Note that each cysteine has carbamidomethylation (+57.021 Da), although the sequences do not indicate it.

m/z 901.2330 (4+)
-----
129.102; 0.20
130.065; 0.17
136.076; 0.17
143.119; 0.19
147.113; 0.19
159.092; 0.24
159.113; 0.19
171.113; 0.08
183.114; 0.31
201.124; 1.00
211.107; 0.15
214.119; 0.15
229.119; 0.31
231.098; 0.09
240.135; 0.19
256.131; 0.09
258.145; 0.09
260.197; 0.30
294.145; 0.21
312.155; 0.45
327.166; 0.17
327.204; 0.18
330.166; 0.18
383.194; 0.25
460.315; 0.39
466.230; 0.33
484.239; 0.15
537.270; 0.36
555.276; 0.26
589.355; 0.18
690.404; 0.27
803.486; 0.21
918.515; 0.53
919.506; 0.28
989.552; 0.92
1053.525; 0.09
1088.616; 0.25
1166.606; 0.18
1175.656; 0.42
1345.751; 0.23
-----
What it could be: {"EVTATAYEIIKMKGYTSWAIGLSVADLTESILK": "90%"}
Mods: none | Theoretical neutral mass: 3600.9001 Da | Intensity explained: 75% | Bond coverage: 13 of 32 | From protein: L-lactate dehydrogenase A-like 6B (LDHAL6B, Q9BYZ2) | Location: 282-314 | Neutral mass: 3600.903 Da | Order taken from the database: E1-V2, A4-I20, G21-L22, S30-I31
Peak identities:
* 129.102 = y1-H2O
* 136.076 = imm Y
* 143.119 = int. IG-CO
* 147.113 = y1
* 159.092 = imm W
* 171.113 = int. IG
* 201.124 = a2
* 211.107 = b2-H2O
* 229.119 = b2
* 231.098 = int. TE
* 240.135 = int. GLS-H2O
* 258.145 = int. GLS
* 260.197 = y2
* 312.155 = b3-H2O
* 330.166 = b3
* 383.194 = b4-H2O
* 460.315 = y4
* 484.239 = b5-H2O
* 555.276 = b6-H2O
* 589.355 = y5
* 690.404 = y6
* 803.486 = y7
* 918.515 = y8
* 989.552 = y9
* 1088.616 = y10
* 1175.656 = y11
* 1345.751 = y13

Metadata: The sample was prepared from Homo sapiens. Digestion of the proteins employed trypsin. The data were collected using HCD fragmentation.